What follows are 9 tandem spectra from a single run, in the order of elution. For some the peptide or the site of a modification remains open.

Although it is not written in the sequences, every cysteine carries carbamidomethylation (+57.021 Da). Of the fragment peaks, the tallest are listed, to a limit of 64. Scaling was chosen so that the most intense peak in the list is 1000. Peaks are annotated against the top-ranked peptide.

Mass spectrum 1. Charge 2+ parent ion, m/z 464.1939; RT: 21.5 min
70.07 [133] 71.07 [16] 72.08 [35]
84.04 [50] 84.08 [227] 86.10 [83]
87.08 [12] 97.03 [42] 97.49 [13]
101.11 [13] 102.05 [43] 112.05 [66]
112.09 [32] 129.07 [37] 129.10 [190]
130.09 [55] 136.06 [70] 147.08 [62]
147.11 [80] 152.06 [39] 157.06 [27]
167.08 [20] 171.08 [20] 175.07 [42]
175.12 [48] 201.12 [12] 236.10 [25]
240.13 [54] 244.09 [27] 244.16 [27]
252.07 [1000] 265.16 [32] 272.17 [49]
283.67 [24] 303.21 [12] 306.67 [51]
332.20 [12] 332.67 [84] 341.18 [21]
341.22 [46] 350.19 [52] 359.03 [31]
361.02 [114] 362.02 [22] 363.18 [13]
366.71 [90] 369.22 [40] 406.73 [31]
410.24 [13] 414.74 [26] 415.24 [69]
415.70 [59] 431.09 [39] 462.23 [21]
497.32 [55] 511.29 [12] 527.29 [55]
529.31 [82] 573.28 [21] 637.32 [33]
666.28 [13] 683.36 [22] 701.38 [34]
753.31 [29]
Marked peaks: Imm-P = 70.07, Imm-K-NH3 = 84.08, Imm-K = 101.11, y1-H2O = 129.10, y1-NH3 = 130.09, a2 = 147.08, y1 = 147.11, b2-H2O = 157.06, b2 = 175.07, b3-H2O = 244.09, y2 = 244.16, y3 = 341.22, y4-H3PO4 = 410.24, y6 = 666.28, y7 = 753.31
Candidate sequences:
- SSSASS[+79.9663]PPK	moderate, 75%
- SSSAS[+79.9663]SPPK	very weak, 10%

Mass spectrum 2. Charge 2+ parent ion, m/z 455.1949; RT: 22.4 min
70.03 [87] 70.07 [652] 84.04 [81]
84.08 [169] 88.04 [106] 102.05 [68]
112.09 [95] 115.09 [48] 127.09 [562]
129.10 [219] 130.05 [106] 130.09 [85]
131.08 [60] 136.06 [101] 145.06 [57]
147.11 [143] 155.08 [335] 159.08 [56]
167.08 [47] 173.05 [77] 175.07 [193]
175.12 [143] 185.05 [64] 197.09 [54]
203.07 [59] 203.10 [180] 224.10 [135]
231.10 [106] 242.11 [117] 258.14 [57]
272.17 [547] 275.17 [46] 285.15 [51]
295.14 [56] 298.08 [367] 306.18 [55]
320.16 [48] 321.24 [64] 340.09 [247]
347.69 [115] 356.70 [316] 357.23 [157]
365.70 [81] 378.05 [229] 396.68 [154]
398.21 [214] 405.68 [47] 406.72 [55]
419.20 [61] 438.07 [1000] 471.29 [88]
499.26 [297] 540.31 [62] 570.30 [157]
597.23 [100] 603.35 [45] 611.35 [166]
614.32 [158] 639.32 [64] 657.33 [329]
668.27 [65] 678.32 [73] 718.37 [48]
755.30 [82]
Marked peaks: Imm-P = 70.07, Imm-R-NH3 = 112.09, a2 = 127.09, b2 = 155.08, y1 = 175.12, b3-H2O = 224.10, b3 = 242.11, y2 = 272.17, b4-H2O = 295.14, y4-H3PO4 = 398.21, y5-H3PO4 = 499.26, y6-H3PO4 = 570.30, y5 = 597.23, y7-H3PO4 = 657.33, y6 = 668.27, y7 = 755.30
Candidate sequences:
- GPSATGS[+79.9663]PR	very strong, 98%

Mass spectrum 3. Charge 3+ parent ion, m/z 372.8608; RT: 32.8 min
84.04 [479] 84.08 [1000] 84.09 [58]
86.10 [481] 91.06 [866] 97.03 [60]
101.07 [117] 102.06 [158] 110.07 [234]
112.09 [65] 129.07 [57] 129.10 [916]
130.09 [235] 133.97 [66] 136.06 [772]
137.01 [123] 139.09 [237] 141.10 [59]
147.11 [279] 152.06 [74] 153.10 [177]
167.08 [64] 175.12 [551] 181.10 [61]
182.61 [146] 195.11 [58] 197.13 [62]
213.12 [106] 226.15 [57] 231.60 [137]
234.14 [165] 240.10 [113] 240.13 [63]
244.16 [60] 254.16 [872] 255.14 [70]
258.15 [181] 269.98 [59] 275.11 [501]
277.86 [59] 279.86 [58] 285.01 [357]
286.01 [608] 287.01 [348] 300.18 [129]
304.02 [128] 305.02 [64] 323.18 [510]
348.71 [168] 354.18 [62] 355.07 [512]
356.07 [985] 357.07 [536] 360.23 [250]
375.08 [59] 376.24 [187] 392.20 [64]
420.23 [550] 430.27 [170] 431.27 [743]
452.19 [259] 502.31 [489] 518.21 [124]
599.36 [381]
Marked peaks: Imm-K-NH3 = 84.08, Imm-R-NH3 = 112.09, y1 = 175.12, int(PAA) = 240.13, b2 = 254.16, y6²⁺ = 300.18, b3-H3PO4 = 323.18, y7²⁺ = 348.71, y3 = 360.23, b4-H3PO4 = 420.23, y4 = 431.27, y5 = 502.31, b4 = 518.21, y6 = 599.36
Candidate sequences:
- RPS[+79.9663]PPAAGKR	very strong, 99%

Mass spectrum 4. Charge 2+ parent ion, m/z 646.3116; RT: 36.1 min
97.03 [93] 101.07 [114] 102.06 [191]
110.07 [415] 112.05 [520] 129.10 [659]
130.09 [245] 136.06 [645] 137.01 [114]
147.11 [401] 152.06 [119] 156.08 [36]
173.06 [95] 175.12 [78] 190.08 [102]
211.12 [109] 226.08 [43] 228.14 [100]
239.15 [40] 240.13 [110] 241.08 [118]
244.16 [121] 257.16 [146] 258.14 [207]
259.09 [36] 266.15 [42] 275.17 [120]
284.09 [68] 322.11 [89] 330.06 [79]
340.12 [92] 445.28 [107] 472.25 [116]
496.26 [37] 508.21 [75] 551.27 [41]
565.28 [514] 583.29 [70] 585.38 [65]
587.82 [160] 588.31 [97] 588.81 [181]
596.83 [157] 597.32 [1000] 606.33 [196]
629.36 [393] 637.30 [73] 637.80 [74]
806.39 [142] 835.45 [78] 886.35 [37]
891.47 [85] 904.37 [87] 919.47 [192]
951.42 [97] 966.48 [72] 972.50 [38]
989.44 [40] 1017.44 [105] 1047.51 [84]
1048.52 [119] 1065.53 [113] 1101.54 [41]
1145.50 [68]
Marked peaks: Imm-Q = 101.07, y1-H2O = 129.10, y1-NH3 = 130.09, y1 = 147.11, b2-NH3 = 211.12, b2 = 228.14, y2-H2O = 257.16, y2-NH3 = 258.14, y2 = 275.17, y4 = 445.28, b6 = 496.26, b7-H3PO4 = 565.28, p-H3PO4²⁺ = 597.32, y6 = 629.36, p-H2O²⁺ = 637.30, p-NH3²⁺ = 637.80, b10-H3PO4 = 806.39, b10-H2O = 886.35, b10 = 904.37, b11-H3PO4 = 919.47, y10-H2O = 989.44, b11 = 1017.44, b12 = 1145.50
Candidate sequences:
- ARGPGGS[+79.9663]PSGLQK	very strong, 98%

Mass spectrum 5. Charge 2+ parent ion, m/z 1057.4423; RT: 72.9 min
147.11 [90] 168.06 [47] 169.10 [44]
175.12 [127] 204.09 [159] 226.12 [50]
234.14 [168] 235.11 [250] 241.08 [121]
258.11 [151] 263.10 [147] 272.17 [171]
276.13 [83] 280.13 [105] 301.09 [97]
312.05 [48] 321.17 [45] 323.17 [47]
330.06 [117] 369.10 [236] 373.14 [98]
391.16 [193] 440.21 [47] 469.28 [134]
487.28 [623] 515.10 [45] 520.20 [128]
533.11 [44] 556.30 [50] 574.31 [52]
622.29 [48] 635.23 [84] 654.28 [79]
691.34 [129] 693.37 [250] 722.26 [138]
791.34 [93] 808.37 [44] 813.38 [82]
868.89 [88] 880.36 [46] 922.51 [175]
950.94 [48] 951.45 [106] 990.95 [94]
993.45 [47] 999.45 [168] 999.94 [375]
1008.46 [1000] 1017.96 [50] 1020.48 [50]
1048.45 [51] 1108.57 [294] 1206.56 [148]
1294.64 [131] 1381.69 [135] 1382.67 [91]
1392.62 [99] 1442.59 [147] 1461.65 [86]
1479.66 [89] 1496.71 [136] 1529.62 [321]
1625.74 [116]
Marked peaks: y1 = 147.11, y2 = 234.14, a2 = 235.11, int(QE) = 258.11, b2 = 263.10, int(FQ) = 276.13, b3 = 391.16, y5-H2O = 469.28, y5 = 487.28, b4 = 520.20, y6-H3PO4 = 556.30, b5 = 635.23, y6 = 654.28, y13-H3PO4²⁺ = 691.34, y7-H3PO4 = 693.37, b6 = 722.26, y7 = 791.34, y15-H3PO4²⁺ = 813.38, y9-H3PO4 = 922.51, y17-H3PO4²⁺ = 950.94, y17-H3PO4²⁺ isotope = 951.45, p-H3PO4²⁺ = 1008.46, y9 = 1020.48, y11-H3PO4 = 1108.57, y11 = 1206.56, y12-H3PO4 = 1294.64, y13-H3PO4 = 1381.69, y12 = 1392.62, b12-H2O = 1442.59, y13-H2O = 1461.65, y13 = 1479.66, y14-H3PO4 = 1496.71, b13-H3PO4 = 1529.62, y15-H3PO4 = 1625.74
Candidate sequences:
- DFQEDSWGETKHS[+79.9663]PGVSK	very strong, 99%

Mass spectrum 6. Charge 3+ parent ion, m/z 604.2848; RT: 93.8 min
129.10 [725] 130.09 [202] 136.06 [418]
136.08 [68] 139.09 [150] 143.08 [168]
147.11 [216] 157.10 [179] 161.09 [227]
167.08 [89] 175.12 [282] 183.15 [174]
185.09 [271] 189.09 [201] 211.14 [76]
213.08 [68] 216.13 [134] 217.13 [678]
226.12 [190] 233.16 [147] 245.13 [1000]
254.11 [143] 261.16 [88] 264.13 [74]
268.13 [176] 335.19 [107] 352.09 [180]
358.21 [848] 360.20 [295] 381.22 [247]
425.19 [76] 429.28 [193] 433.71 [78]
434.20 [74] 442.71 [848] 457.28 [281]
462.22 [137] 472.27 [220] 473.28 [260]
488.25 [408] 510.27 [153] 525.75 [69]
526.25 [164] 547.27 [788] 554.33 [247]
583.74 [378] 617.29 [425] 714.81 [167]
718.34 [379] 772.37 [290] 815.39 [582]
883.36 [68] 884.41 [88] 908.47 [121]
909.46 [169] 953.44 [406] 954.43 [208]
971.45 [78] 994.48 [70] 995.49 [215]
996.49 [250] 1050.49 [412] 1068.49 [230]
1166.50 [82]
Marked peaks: a2 = 161.09, y1 = 175.12, b2 = 189.09, b3-H2O = 268.13, int(PSS[+79.9663]) = 352.09, int(PFI) = 358.21, y3 = 360.20, y8-H3PO4²⁺ = 442.71, int(PFIV) = 457.28, y4 = 488.25, int(PFIVP) = 554.33, y10²⁺ = 583.74, y5 = 617.29, y6 = 718.34, y7 = 815.39, y8-H3PO4 = 884.41, y9-H3PO4 = 971.45, y10-H3PO4 = 1068.49
Candidate sequences:
- STPFIVPSS[+79.9663]PTEQGQR	very strong, 98%

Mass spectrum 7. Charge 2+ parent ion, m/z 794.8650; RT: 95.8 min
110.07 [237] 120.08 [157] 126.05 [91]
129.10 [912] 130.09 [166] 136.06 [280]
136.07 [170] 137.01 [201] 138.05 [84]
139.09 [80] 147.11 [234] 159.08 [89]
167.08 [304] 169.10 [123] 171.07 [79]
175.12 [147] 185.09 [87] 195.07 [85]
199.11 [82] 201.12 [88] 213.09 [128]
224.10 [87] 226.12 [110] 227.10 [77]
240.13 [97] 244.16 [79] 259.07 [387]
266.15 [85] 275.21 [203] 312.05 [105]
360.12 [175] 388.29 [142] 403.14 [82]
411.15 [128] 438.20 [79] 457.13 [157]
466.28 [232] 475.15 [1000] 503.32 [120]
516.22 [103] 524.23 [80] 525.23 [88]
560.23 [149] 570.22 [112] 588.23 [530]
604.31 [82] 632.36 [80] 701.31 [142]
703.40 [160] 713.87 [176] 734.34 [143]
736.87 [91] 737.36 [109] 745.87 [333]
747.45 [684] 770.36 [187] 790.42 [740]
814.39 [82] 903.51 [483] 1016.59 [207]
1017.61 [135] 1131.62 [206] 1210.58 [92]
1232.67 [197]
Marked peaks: y1-H2O = 129.10, y1-NH3 = 130.09, y1 = 147.11, int(SA) = 159.08, int(LS) = 201.12, b2-H3PO4 = 259.07, y2 = 275.21, b3-H3PO4 = 360.12, y3 = 388.29, int(SAED) = 403.14, b4-H3PO4 = 475.15, y4 = 503.32, b5-H3PO4 = 588.23, y5 = 632.36, b6-H3PO4 = 701.31, y6 = 703.40, p-H3PO4²⁺ = 745.87, y7 = 790.42, y8 = 903.51, y9 = 1016.59, y10 = 1131.62, y11 = 1232.67
Candidate sequences:
- [+42.0106]-S[+79.9663]M[+15.9949]TDLLSAEDIKK	strong, 95%
- [+42.0106]-SM[+15.9949]T[+79.9663]DLLSAEDIKK	very weak, 5%

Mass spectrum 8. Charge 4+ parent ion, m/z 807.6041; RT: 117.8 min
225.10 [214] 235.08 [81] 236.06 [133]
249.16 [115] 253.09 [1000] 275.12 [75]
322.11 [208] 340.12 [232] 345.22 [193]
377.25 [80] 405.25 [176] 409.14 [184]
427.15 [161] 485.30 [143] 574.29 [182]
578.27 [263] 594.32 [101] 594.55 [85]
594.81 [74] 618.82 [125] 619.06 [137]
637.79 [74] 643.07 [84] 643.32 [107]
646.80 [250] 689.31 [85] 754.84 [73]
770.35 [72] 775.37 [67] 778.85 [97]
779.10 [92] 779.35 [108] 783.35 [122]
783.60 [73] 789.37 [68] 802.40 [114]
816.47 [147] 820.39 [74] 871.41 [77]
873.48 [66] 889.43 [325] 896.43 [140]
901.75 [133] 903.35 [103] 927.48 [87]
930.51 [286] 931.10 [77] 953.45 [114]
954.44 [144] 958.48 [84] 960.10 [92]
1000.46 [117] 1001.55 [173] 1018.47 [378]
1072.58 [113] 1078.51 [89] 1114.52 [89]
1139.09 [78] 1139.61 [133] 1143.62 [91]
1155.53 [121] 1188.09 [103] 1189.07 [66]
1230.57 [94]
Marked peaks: a2 = 225.10, b2-H2O = 235.08, b2 = 253.09, int(HH) = 275.12, b3-H2O = 322.11, b3 = 340.12, y3 = 345.22, b4-H2O = 409.14, b4 = 427.15, y5 = 574.29, y10²⁺ = 578.27, y11-H2O²⁺ = 637.79, y11²⁺ = 646.80, y6 = 689.31, y13²⁺ = 754.84, y7 = 802.40, y8 = 889.43, y16²⁺ = 896.43, b8-H3PO4 = 903.35, y17²⁺ = 953.45, y9-H2O = 1000.46, y9 = 1018.47, y10 = 1155.53
Candidate sequences:
- DHSSPFYS[+79.9663]PSHNGLLTDHHESLDNDVAR	strong, 85%
- DHSSPFYSPS[+79.9663]HNGLLTDHHESLDNDVAR	very weak, 5%
- DHSS[+79.9663]PFYSPSHNGLLTDHHESLDNDVAR	very weak, 5%

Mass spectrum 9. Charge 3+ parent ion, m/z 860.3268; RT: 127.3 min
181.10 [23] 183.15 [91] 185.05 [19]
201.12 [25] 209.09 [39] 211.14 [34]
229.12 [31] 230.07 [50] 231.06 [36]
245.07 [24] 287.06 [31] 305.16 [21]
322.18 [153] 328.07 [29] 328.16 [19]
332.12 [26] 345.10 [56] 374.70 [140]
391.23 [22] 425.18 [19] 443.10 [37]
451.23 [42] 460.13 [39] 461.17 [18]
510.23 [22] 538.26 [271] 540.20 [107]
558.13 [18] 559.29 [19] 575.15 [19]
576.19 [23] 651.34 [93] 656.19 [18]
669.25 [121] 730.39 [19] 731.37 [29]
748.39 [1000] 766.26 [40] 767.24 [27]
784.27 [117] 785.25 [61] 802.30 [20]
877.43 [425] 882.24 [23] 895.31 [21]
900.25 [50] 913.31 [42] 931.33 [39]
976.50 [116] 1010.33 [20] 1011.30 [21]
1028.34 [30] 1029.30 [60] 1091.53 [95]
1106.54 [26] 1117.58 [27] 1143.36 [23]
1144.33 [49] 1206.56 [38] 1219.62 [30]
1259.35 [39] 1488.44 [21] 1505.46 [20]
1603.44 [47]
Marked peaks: int(PI-CO) = 183.15, int(IS) = 201.12, b2-H2O = 209.09, int(PI) = 211.14, int(VE) = 229.12, int(DN) = 230.07, int(DD) = 231.06, int(DE) = 245.07, y2-NH3 = 305.16, y2 = 322.18, int(DDN) = 345.10, y6²⁺ = 374.70, y3 = 451.23, int(DDND) = 460.13, y4 = 538.26, y5 = 651.34, b5 = 656.19, y6-H2O = 730.39, y6-NH3 = 731.37, y6 = 748.39, y7 = 877.43, b7-H2O = 882.24, b7 = 900.25, b8-H3PO4 = 931.33, y8 = 976.50, b8 = 1029.30, y9 = 1091.53, b9 = 1144.33, y10 = 1206.56, b10 = 1259.35, b13-H3PO4 = 1505.46, b13 = 1603.44
Candidate sequences:
- EPFS[+79.9663]DEDEDDNDDVEPISEFR	very strong, 99%

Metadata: The study covers Macaca mulatta and Rattus norvegicus. Peptides were generated by digestion with trypsin. Run on Q Exactive.